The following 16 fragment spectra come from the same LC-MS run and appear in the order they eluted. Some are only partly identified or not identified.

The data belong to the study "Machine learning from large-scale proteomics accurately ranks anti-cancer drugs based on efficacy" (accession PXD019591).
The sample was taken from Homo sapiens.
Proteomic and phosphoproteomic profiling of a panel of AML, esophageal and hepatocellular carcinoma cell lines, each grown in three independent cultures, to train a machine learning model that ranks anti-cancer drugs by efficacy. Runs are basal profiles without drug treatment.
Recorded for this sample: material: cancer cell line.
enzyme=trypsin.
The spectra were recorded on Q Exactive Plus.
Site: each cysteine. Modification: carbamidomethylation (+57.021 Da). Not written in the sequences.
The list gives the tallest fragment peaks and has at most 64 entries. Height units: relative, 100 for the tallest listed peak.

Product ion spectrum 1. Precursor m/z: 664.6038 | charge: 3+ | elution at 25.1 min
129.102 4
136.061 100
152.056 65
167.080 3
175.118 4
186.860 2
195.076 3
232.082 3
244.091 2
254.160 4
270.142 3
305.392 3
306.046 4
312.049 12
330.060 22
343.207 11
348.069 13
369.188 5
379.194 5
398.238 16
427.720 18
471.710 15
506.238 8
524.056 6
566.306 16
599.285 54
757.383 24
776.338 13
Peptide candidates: {"RPDHSGGS(+79.97)PS(+79.97)PPTSEPAR": "likely", "RPDHS(+79.97)GGSPS(+79.97)PPTSEPAR": "unlikely"}
Same sequence; the site is what is uncertain.
Protein: Smad nuclear-interacting protein 1 (SNIP1, Q8TAD8)
Fragment annotation, taking the likeliest candidate: y1 = 175.118, y3 = 343.207, y7 = 757.383, y7 2+ = 379.194, y8 2+ = 427.720, b2 = 254.160, b3 = 369.188, b8-H3PO4 = 776.338

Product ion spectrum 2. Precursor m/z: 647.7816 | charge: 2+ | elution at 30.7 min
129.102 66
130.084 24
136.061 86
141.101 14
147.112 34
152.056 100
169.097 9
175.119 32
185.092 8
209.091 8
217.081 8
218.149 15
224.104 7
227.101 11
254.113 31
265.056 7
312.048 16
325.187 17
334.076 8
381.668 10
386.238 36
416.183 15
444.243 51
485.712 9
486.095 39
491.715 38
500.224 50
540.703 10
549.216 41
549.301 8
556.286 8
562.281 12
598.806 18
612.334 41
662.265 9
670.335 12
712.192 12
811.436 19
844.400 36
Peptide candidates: {"S(+79.97)PSVSSPEPAEK": "probable", "SPS(+79.97)VSSPEPAEK": "unlikely"}
Same sequence; the site is what is uncertain.
Mass error: -0.3 ppm; Protein: Serine/arginine repetitive matrix protein 2 (SRRM2, Q9UQ35)
Fragment annotation, taking the likeliest candidate: y1 = 147.112, y4 = 444.243, y6 = 670.335, y8 = 844.400, b2 = 265.056, y1-H2O = 129.102, y1-NH3 = 130.084, b3-H3PO4 = 254.113, b3-H2O = 334.076

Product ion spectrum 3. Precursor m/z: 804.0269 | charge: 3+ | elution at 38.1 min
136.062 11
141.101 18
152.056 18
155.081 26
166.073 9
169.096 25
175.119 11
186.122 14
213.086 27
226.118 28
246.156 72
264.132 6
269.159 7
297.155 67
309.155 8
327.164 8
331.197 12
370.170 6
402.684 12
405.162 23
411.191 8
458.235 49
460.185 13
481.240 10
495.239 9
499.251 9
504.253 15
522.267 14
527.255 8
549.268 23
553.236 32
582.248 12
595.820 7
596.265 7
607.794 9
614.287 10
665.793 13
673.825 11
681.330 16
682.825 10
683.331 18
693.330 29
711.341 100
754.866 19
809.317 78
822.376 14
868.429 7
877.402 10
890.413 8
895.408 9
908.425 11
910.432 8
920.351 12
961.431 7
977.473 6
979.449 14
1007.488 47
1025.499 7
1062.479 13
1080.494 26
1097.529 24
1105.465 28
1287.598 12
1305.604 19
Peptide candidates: {"GGAPDPSPGATATPGAPAQPSS(+79.97)PDAR": "probable"}
Mass error: -0.4 ppm; Protein: Zinc finger and BTB domain-containing protein 7A (ZBTB7A, O95365)
Fragment annotation: y1 = 175.119, y2 = 246.156, y4 = 458.235, y7 = 809.317, y7 2+ = 405.162, y10 = 1105.465, y10 2+ = 553.236, y13 2+ = 665.793, b7 = 582.248, b12 = 979.449, b13 = 1080.494, b16 = 1305.604, y5-H3PO4 = 527.255, y5-H3PO4 2+ = 264.132, y6-H3PO4 = 614.287, y7-H3PO4 = 711.341, y8-NH3 = 920.351, y8-H2O 2+ = 460.185, y9-H3PO4 = 910.432, y10-H3PO4 = 1007.488, y10-H3PO4 2+ = 504.253, b12-H2O = 961.431, b13-H2O = 1062.479, b16-H2O = 1287.598, internal AP-CO = 141.101, internal PG = 155.081, internal AP = 169.096, internal PD = 213.086, internal QP = 226.118, internal PAQ = 297.155, internal PGAT = 327.164, internal PAQPS = 481.240, internal PGATAT = 499.251, internal PGAPAQ = 522.267

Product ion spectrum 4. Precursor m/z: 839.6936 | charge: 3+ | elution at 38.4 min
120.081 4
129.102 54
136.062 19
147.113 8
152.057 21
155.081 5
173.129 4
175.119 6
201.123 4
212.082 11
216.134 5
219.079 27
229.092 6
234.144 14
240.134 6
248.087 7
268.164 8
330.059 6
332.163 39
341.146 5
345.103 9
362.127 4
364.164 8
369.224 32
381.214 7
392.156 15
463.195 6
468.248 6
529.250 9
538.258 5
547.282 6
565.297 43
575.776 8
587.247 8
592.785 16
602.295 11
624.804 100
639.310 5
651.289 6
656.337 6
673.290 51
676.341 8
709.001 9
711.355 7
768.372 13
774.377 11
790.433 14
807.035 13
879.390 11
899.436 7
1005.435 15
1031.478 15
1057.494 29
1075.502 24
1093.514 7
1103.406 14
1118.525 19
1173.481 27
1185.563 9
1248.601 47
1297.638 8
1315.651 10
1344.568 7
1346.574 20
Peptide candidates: {"(-17.03)-QNS(+79.97)PAGNKENIKPNETS(+79.97)PSFSK": "likely", "(-17.03)-QNS(+79.97)PAGNKENIKPNET(+79.97)SPSFSK": "unlikely"}
Same sequence; the site is what is uncertain.
Protein: Ataxin-2 (ATXN2, Q99700)
Fragment annotation, taking the likeliest candidate: y1 = 147.113, y2 = 234.144, y3 = 381.214, y4 = 468.248, y5 = 565.297, y10 = 1173.481, y10 2+ = 587.247, y11 2+ = 651.289, y19 3+ = 709.001, b10 = 1103.406, b12 = 1344.568, y1-H2O = 129.102, y2-H2O = 216.134, y5-H2O = 547.282, y10-H3PO4 = 1075.502, y10-H3PO4 2+ = 538.258, y11-H3PO4 2+ = 602.295, b4-H3PO4 = 392.156, b5-H3PO4 = 463.195, b10-H3PO4 = 1005.435, b11-H3PO4 = 1118.525, p-H3PO4 3+ = 807.035, internal PNE = 341.146, imm. F = 120.081

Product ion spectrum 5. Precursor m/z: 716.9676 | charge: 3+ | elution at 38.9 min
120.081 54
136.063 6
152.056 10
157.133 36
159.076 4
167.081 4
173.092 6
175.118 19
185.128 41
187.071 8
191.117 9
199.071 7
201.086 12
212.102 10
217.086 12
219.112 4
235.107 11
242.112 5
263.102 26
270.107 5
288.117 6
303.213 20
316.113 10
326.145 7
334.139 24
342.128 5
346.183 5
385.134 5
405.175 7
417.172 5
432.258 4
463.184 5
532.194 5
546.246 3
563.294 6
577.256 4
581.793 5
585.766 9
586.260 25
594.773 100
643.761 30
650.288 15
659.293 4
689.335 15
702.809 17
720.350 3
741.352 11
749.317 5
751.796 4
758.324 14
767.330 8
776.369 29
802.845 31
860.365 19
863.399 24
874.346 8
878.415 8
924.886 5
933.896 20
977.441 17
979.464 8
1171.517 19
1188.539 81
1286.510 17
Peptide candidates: {"IAFDAESEPNNSSGS(+79.97)MEKR": "probable", "IAFDAESEPNNSS(+79.97)GSMEKR": "unlikely"}
Same sequence; the site is what is uncertain.
Mass error: -1.0 ppm; Protein: Engulfment and cell motility protein 1 (ELMO1, Q92556)
Fragment annotation, taking the likeliest candidate: y1 = 175.118, y2 = 303.213, y3 = 432.258, y4 = 563.294, y7 = 874.346, y11 = 1286.510, y11 2+ = 643.761, y13 2+ = 751.796, b2 = 185.128, y6-H3PO4 = 689.335, y7-H3PO4 = 776.369, y8-H3PO4 = 863.399, y9-H3PO4 = 977.441, y10-H3PO4 2+ = 546.246, y11-H3PO4 2+ = 594.773, y12-H3PO4 2+ = 659.293, y13-H3PO4 2+ = 702.809, y14-H3PO4 2+ = 767.330, y15-H3PO4 2+ = 802.845, y16-H3PO4 2+ = 860.365, y17-H3PO4 2+ = 933.896, a2 = 157.133, internal DA-CO = 159.076, internal AE-CO = 173.092, internal DA = 187.071, internal AF-CO = 191.117, internal AE = 201.086, internal PN = 212.102, internal AF = 219.112, internal FD-CO = 235.107, internal FD = 263.102, internal AES-H2O = 270.107, internal AES = 288.117, internal DAE = 316.113, internal PNN = 326.145, internal AFD = 334.139, internal AFDA = 405.175, internal FDAE = 463.184, imm. F = 120.081

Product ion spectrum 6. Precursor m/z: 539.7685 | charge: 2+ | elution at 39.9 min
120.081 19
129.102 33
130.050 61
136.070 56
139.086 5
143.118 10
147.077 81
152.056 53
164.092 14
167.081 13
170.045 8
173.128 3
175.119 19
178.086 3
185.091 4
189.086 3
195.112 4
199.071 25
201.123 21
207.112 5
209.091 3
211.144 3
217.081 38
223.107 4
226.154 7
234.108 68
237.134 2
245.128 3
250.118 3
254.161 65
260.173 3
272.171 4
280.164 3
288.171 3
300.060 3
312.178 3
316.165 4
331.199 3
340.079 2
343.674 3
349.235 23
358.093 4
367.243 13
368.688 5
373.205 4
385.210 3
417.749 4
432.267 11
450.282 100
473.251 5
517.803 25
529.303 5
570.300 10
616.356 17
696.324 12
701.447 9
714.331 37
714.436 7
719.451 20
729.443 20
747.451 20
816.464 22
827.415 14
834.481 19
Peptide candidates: {"RPLT(+79.97)PSLSQ": "confident"}
Mass error: +0.4 ppm; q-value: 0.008; Protein: Coiled-coil domain-containing protein 88B (CCDC88B, A6NC98)
Fragment annotation: y1 = 147.077, y2 = 234.108, b2 = 254.161, b3 = 367.243, y1-NH3 = 130.050, y2-NH3 = 217.081, b2-NH3 = 237.134, b3-H2O = 349.235, b4-H3PO4 = 450.282, b6-H2O = 714.331, b7-H3PO4 = 747.451, b7-H2O = 827.415, b8-H3PO4 = 834.481, b8-H3PO4 2+ = 417.749, internal PS-H2O = 167.081, internal SL-CO = 173.128, internal PS = 185.091, internal SL = 201.123, internal PL = 211.144, internal PSLS = 385.210

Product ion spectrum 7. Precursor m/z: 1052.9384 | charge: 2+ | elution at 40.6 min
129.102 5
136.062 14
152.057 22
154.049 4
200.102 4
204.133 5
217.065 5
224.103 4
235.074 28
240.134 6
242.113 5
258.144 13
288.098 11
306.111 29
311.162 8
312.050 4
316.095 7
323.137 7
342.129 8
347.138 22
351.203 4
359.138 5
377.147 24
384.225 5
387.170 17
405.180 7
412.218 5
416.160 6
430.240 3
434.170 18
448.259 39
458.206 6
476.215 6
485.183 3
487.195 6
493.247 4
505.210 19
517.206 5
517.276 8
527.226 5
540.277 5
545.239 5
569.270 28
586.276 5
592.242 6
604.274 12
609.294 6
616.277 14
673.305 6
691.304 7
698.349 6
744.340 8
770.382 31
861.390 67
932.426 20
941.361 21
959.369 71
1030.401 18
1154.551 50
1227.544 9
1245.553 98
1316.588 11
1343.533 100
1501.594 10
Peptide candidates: {"VASM(+15.99)AQSAPSEAPSCS(+79.97)PFGK": "confident"}
Mass error: -1.0 ppm; Protein: 55 kDa erythrocyte membrane protein (MPP1, Q00013)
Fragment annotation: y2 = 204.133, y3 = 351.203, y4 = 448.259, y8 = 959.369, y9 = 1030.401, y12 = 1343.533, y14 = 1501.594, b3 = 258.144, b4 = 405.180, b5 = 476.215, b6 = 604.274, b7 = 691.304, y1-H2O = 129.102, y4-H2O = 430.240, y5-H3PO4 = 517.276, y8-H3PO4 = 861.390, y8-H2O = 941.361, y9-H3PO4 = 932.426, y12-H3PO4 = 1245.553, y13-H3PO4 = 1316.588, b3-H2O = 240.134, b4-H2O = 387.170, b5-CH4SO = 412.218, b5-H2O = 458.206, b6-CH4SO = 540.277, b8-CH4SO = 698.349, b8-H2O = 744.340, internal AQ = 200.102, internal SM(+15.99)-H2O = 217.065, internal SM(+15.99) = 235.074, internal ASM(+15.99)-H2O = 288.098, internal ASM(+15.99) = 306.111, internal M(+15.99)AQ = 347.138, internal ASM(+15.99)A = 377.147, internal APSC = 416.160, internal SM(+15.99)AQ = 434.170

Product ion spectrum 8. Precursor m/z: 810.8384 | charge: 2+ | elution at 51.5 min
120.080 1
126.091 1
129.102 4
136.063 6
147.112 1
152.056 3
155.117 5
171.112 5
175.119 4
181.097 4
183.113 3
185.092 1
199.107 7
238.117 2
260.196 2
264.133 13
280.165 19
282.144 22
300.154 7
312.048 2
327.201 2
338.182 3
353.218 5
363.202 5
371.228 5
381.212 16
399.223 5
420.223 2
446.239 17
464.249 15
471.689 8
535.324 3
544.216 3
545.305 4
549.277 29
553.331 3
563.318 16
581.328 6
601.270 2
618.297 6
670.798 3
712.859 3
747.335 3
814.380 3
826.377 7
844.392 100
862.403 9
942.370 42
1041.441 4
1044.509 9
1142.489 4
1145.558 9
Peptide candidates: {"S(+79.97)LPTTVPES(+79.97)PNYR": "confident"}
Mass error: -0.7 ppm; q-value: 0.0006; Protein: La-related protein 1 (LARP1, Q6PKG0)
Fragment annotation: y1 = 175.119, y2 = 338.182, y4 = 549.277, y7 = 942.370, y7 2+ = 471.689, y8 = 1041.441, y9 = 1142.489, y11 2+ = 670.798, y5-H3PO4 = 618.297, y6-H3PO4 = 747.335, y7-H3PO4 = 844.392, y9-H3PO4 = 1044.509, y10-H3PO4 = 1145.558, b2-H3PO4 = 183.113, b3-H3PO4 = 280.165, b4-H3PO4 = 381.212, b6-H3PO4 = 581.328, internal PT-CO = 171.112, internal PT-H2O = 181.097, internal PT = 199.107, internal PTT-H2O = 282.144, internal PTT = 300.154, internal PTTV = 399.223

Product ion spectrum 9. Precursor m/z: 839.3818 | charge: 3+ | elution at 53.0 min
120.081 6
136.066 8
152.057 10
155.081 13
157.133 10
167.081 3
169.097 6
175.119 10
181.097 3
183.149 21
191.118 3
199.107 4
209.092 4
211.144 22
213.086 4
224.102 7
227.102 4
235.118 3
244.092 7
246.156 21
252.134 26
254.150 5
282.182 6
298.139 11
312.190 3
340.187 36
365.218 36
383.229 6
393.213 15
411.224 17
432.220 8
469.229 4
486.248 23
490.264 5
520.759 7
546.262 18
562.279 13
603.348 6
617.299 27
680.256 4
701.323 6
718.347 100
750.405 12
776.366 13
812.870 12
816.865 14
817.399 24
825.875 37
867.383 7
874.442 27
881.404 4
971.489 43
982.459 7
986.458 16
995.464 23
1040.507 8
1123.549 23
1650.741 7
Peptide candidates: {"EPALPLEPDSGGNTS(+79.97)PGVTANGEAR": "confident"}
Mass error: +0.3 ppm; Protein: Rho guanine nucleotide exchange factor 2 (ARHGEF2, Q92974)
Fragment annotation: y1 = 175.119, y2 = 246.156, y4 = 432.220, y5 = 546.262, y6 = 617.299, y7 = 718.347, y9 = 874.442, y10 = 971.489, y10 2+ = 486.248, b2 = 227.102, b3 = 298.139, b4 = 411.224, b7 = 750.405, y7-NH3 = 701.323, y11-H3PO4 = 1040.507, y11-H3PO4 2+ = 520.759, b2-H2O = 209.092, b4-H2O = 393.213, b5-H2O = 490.264, b6-H2O = 603.348, a2 = 199.107, a4 = 383.229, internal PG = 155.081, internal PA = 169.097, internal LP-CO = 183.149, internal LP = 211.144, internal PD = 213.086, internal PGV = 254.150, internal PAL = 282.182, internal PLE = 340.187

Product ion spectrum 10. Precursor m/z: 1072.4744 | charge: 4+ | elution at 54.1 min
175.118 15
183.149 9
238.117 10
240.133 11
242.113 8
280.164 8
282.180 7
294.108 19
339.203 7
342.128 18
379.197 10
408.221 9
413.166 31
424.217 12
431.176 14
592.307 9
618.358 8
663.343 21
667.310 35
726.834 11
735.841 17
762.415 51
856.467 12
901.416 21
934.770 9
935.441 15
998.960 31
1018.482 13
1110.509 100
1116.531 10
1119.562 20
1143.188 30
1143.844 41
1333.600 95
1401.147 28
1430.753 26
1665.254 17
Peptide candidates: {"SGPLS(+79.97)PAAVPGNQMPPRPPS(+79.97)GQSDSIMHPSMNQSSIAQDR": "possible", "SGPLS(+79.97)PAAVPGNQMPPRPPSGQS(+79.97)DSIMHPSMNQSSIAQDR": "unlikely", "SGPLS(+79.97)PAAVPGNQMPPRPPSGQSDS(+79.97)IMHPSMNQSSIAQDR": "unlikely"}
Same sequence; the site is what is uncertain.
Protein: AT-rich interactive domain-containing protein 1A (ARID1A, O14497)
Fragment annotation, taking the likeliest candidate: y1 = 175.118, y9 = 1018.482, y12 = 1333.600, y12 2+ = 667.310, y13 2+ = 735.841, y16 2+ = 901.416, b3 = 242.113, y13-H2O 2+ = 726.834, y31-H3PO4 2+ = 1665.254, b5-H3PO4 = 424.217, b7-H3PO4 = 592.307, b8-H3PO4 = 663.343, b9-H3PO4 = 762.415, b12-H2O = 1110.509, internal PAA = 240.133, internal PAAV = 339.203

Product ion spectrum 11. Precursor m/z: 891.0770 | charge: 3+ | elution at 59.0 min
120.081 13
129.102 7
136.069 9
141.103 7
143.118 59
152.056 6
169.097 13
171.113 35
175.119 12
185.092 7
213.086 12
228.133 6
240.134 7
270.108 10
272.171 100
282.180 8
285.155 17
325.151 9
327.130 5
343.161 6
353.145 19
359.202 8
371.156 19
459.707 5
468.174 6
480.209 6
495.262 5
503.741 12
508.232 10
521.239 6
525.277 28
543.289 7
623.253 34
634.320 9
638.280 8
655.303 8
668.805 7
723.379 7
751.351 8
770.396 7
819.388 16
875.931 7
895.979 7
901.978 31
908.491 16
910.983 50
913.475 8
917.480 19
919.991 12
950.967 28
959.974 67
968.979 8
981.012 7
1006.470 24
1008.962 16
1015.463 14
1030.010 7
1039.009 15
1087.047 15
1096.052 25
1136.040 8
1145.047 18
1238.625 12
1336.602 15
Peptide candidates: {"GLNPDGTPALSTLGGFS(+79.97)PASKPS(+79.97)SPR": "possible", "GLNPDGTPALSTLGGFS(+79.97)PASKPSS(+79.97)PR": "possible"}
Same sequence; the site is what is uncertain.
Protein: Cyclin-L1 (CCNL1, Q9UK58)
Fragment annotation, taking the likeliest candidate: y1 = 175.119, y2 = 272.171, y3 = 359.202, y5 = 623.253, y6 = 751.351, y9 = 1006.470, y9 2+ = 503.741, y19 2+ = 1008.962, b2 = 171.113, b3 = 285.155, b7 = 655.303, y5-H3PO4 = 525.277, y9-H3PO4 = 908.491, y13-H3PO4 = 1336.602, y13-H3PO4 2+ = 668.805, y16-H3PO4 2+ = 819.388, y17-H3PO4 2+ = 875.931, y19-H3PO4 2+ = 959.974, y21-H3PO4 2+ = 1039.009, y23-H3PO4 2+ = 1145.047, b5-NH3 = 480.209, b7-NH3 = 638.280, a2 = 143.118, internal PA-CO = 141.103, internal PA = 169.097, internal SP = 185.092, internal PD = 213.086, internal LN = 228.133, internal PDG = 270.108, internal PAL = 282.180, internal NPD = 327.130, internal PDGT = 371.156, imm. F = 120.081

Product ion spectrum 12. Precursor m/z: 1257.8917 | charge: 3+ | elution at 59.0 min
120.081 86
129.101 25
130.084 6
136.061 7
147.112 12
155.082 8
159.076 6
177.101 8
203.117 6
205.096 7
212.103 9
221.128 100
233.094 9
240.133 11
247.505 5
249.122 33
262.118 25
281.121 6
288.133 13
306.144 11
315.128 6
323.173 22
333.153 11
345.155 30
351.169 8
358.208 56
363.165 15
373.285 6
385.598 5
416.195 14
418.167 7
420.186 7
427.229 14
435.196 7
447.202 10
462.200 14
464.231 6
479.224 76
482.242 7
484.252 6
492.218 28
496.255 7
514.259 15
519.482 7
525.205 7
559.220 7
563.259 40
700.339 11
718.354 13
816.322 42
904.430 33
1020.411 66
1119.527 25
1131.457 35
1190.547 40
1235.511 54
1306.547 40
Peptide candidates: {"TFGGFASSSFGEQKPTGTFSSGGGSVASQGFGFSS(+79.97)PNK": "probable"}
Mass error: +0.2 ppm; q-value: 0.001; Protein: Nuclear pore complex protein Nup214 (NUP214, P35658)
Fragment annotation: y1 = 147.112, y3 = 358.208, y4 = 525.205, y7 = 816.322, y9 = 1020.411, y11 = 1235.511, y12 = 1306.547, b2 = 249.122, b3 = 306.144, b4 = 363.165, y1-H2O = 129.101, y1-NH3 = 130.084, y4-H3PO4 = 427.229, y5-H3PO4 = 514.259, y7-H3PO4 = 718.354, y10-NH3 = 1131.457, b3-H2O = 288.133, b4-H2O = 345.155, b5-H2O = 492.218, b6-H2O = 563.259, a2 = 221.128, internal AS = 159.076, internal FG-CO = 177.101, internal FG = 205.096, internal PN = 212.103, internal FGG = 262.118, internal GEQ = 315.128, internal QGF = 333.153, internal SQGF = 420.186, internal FGEQ = 462.200, imm. F = 120.081

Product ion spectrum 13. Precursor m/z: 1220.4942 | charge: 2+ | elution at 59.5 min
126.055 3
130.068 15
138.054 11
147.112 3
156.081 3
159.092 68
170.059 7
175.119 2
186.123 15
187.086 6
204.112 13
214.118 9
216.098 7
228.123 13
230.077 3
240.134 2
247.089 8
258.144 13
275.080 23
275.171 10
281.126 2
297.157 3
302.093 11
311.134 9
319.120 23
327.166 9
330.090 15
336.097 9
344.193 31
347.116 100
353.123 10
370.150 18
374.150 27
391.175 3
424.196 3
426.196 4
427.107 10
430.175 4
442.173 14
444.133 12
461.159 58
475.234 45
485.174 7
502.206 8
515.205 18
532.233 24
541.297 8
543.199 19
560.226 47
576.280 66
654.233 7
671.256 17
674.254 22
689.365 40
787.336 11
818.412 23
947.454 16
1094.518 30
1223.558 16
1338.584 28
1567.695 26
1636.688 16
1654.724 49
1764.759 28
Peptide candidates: {"WCNVQSTQDEFEELTMS(+79.97)QK": "confident"}
Mass error: -0.9 ppm; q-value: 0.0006; Protein: Deoxycytidine kinase (DCK, P27707)
Fragment annotation: y1 = 147.112, y2 = 275.171, y3 = 442.173, y5 = 674.254, y6 = 787.336, b2 = 347.116, b3 = 461.159, b4 = 560.226, y2-NH3 = 258.144, y3-H3PO4 = 344.193, y4-H3PO4 = 475.234, y5-H3PO4 = 576.280, y6-H3PO4 = 689.365, y7-H3PO4 = 818.412, y8-H3PO4 = 947.454, y9-H3PO4 = 1094.518, y10-H3PO4 = 1223.558, y11-H3PO4 = 1338.584, y13-H3PO4 = 1567.695, y14-H3PO4 = 1654.724, b3-NH3 = 444.133, b4-NH3 = 543.199, b5-NH3 = 671.256, a2 = 319.120, a4 = 532.233, internal NV-CO = 186.123, internal NV = 214.118, internal QS = 216.098, internal CN = 275.080, internal CNV = 374.150, internal MS(+79.97)Q = 427.107, internal CNVQ = 502.206, imm. W = 159.092

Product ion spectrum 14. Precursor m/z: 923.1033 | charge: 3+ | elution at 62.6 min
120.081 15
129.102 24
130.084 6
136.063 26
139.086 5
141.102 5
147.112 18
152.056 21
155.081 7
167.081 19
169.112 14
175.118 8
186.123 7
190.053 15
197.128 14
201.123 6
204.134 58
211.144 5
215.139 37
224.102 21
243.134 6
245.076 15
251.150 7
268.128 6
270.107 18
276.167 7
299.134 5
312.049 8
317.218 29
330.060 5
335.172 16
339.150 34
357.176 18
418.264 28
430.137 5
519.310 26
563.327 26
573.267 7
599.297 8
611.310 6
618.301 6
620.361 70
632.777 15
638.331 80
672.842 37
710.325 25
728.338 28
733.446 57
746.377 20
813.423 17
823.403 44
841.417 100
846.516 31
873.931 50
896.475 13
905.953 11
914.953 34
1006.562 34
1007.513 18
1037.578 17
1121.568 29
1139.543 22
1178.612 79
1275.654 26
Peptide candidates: {"ELNFSHLPSNSVS(+79.97)PGDCLLTTTLGK": "probable", "ELNFSHLPSNS(+79.97)VSPGDCLLTTTLGK": "unlikely"}
Same sequence; the site is what is uncertain.
Mass error: -2.0 ppm; Protein: RecQ-like DNA helicase BLM (BLM, P54132)
Fragment annotation, taking the likeliest candidate: y1 = 147.112, y2 = 204.134, y3 = 317.218, y4 = 418.264, y5 = 519.310, y6 = 620.361, y7 = 733.446, y8 = 846.516, y9 = 1006.562, y10 = 1121.568, y11 = 1178.612, y12 = 1275.654, y12 2+ = 638.331, b2 = 243.134, b3 = 357.176, b6 = 728.338, b7 = 841.417, b10 = 1139.543, y1-H2O = 129.102, y1-NH3 = 130.084, y2-H2O = 186.123, y4-NH3 2+ = 201.123, y13-H3PO4 2+ = 672.842, y18-H3PO4 2+ = 914.953, b5-H2O = 573.267, b6-H2O = 710.325, b7-H2O = 823.403, a2 = 215.139, a7 = 813.423, internal PG = 155.081, internal LP = 211.144, internal HL = 251.150, internal PGD = 270.107, internal PSN = 299.134, internal PGDC = 430.137, imm. F = 120.081

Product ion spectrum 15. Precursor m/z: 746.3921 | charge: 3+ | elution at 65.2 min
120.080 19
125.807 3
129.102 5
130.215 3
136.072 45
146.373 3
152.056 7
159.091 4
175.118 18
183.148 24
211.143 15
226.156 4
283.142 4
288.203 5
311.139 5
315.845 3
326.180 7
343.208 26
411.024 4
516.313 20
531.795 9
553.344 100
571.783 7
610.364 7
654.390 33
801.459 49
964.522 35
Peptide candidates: {"LPPKVES(+79.97)LESLYFTPIPAR": "possible", "LPPKVESLES(+79.97)LYFTPIPAR": "possible"}
Same sequence; the site is what is uncertain.
Protein: Nuclear mitotic apparatus protein 1 (NUMA1, Q14980)
Fragment annotation, taking the likeliest candidate: y1 = 175.118, y3 = 343.208, y5 = 553.344, y6 = 654.390, y7 = 801.459, y8 = 964.522, b2 = 211.143, y3-NH3 = 326.180, b10-H3PO4 2+ = 531.795, a2 = 183.148, internal PK = 226.156, internal YF-CO = 283.142, internal YF = 311.139, imm. F = 120.080

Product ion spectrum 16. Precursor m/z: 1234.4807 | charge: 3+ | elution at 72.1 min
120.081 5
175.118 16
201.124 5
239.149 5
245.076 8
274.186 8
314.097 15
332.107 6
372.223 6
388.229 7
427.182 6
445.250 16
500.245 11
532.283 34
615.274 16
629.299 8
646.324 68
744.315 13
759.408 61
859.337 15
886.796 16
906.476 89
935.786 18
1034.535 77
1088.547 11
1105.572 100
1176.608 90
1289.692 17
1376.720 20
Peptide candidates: {"VREDDEDS(+79.97)DDDGS(+79.97)DEEIDESLAAQFLNSGNVR": "confident"}
Mass error: -0.2 ppm; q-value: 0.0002; Protein: E3 ubiquitin-protein ligase TRIP12 (TRIP12, Q14669)
Fragment annotation: y1 = 175.118, y2 = 274.186, y3 = 388.229, y4 = 445.250, y5 = 532.283, y6 = 646.324, y7 = 759.408, y8 = 906.476, y9 = 1034.535, y10 = 1105.572, y11 = 1176.608, y12 = 1289.692, y13 = 1376.720, b4 = 500.245, b5 = 615.274, b6 = 744.315, b7 = 859.337, y6-NH3 = 629.299, y10-NH3 = 1088.547, b2-NH3 = 239.149, b2-NH3 2+ = 120.081, b16-H3PO4 2+ = 935.786, internal SL = 201.124, internal ED = 245.076, internal DES-H2O = 314.097, internal DES = 332.107